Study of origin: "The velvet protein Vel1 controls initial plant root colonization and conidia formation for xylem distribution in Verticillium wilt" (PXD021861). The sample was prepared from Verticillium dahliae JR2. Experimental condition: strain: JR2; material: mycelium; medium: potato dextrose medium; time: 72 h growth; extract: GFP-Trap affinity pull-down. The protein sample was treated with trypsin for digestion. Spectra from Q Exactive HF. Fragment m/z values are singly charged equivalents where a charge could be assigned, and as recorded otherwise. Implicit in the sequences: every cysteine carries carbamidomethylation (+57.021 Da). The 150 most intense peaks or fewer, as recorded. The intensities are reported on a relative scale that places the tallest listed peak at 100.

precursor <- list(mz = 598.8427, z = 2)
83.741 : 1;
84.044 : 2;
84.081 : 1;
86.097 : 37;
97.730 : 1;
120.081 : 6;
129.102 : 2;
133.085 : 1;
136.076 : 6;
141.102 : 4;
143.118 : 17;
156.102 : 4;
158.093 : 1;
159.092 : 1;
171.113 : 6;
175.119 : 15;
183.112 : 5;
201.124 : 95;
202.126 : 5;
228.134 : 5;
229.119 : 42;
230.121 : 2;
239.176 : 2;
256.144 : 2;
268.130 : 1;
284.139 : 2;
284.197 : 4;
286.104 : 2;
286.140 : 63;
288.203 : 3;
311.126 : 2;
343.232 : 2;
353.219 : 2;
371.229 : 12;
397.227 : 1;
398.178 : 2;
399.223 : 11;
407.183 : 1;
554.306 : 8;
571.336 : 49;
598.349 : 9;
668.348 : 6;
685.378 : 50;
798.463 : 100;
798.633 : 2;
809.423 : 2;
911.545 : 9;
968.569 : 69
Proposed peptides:
1. DLGILNPWLR, 0.99
Precursor error: -0.4 ppm; Intensity explained: 91%; Precursor neutral mass: 1195.671 Da; Stretches of unproven order: D1-L2, P7-W8
Ion assignments: 175.119 [y1]; 288.203 [y2]; 571.336 [y4]; 685.378 [y5]; 798.463 [y6]; 911.545 [y7]; 968.569 [y8]; 229.119 [b2]; 286.140 [b3]; 399.223 [b4]; 158.093 [y1-NH3]; 554.306 [y4-NH3]; 668.348 [y5-NH3]; 268.130 [b3-H2O]; 201.124 [a2]; 371.229 [a4]; 143.118 [internal LG-CO]; 171.113 [internal LG]; 228.134 [internal LN]; 256.144 [internal PW-CO]; 284.139 [internal PW]; 284.197 [internal LGI]; 397.227 [internal PWL]; 86.097 [immonium L/I]; 159.092 [immonium W]; 202.126 [a2+i]; 230.121 [b2+i]